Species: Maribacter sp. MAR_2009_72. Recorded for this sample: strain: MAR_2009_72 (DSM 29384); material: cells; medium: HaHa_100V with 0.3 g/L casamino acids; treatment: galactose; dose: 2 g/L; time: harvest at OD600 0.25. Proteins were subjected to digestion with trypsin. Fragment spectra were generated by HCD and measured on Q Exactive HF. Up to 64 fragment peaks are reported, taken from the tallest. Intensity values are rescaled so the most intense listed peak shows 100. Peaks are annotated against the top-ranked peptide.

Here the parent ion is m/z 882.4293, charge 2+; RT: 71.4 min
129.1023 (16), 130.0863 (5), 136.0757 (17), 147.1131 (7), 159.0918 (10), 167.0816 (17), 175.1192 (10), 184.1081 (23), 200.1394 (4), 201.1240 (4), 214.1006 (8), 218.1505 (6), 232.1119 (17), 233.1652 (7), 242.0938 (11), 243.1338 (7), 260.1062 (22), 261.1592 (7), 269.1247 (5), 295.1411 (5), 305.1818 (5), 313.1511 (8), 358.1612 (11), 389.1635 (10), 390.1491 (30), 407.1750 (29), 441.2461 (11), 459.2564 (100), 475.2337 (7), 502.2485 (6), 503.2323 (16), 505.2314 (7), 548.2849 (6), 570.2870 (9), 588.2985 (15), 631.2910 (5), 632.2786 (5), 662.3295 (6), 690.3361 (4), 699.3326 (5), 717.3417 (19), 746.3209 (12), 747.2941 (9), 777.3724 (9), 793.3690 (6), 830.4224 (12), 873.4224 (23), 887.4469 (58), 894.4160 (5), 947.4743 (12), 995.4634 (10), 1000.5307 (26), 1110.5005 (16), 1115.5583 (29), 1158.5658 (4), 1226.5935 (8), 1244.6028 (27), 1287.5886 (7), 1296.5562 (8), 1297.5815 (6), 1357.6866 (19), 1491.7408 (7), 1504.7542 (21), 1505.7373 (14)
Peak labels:
129.10 y1-H2O
130.09 y1-NH3
147.11 y1
200.14 y2-H2O
201.12 y2-NH3
218.15 y2
232.11 a2
233.17 int FL-CO
242.09 b2-H2O
243.13 int LE
260.11 b2
261.16 int FL
305.18 y3
313.15 int PGSA
358.16 int LED
389.16 b3-H2O
390.15 b3-NH3
407.18 b3
441.25 y5-H2O
459.26 y5
502.25 b4-H2O
503.23 b4-NH3
505.23 int FLED
570.29 y6-H2O
588.30 y6
631.29 b5-H2O
632.28 b5-NH3
699.33 y7-H2O
717.34 y7
746.32 b6-H2O
830.42 y8
873.42 precursor-H2O++
887.45 y9
1000.53 y10
1115.56 y11
1226.59 y12-H2O
1244.60 y12
1287.59 b11-H2O
1357.69 y13
1504.75 y14
Peptide call: QMFLEDLGLEEPGSAK
ID confidence: 99%
PTMs: none; Chemical formula: C77H122N18O27S; Theoretical neutral mass: 1762.8448 Da; Error: -0.4 ppm; Explained intensity: 74%; Bond coverage: 13 of 15; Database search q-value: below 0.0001; Observed mass: 1762.844 Da; Residues the ladder does not order: Q1-M2, P12-G13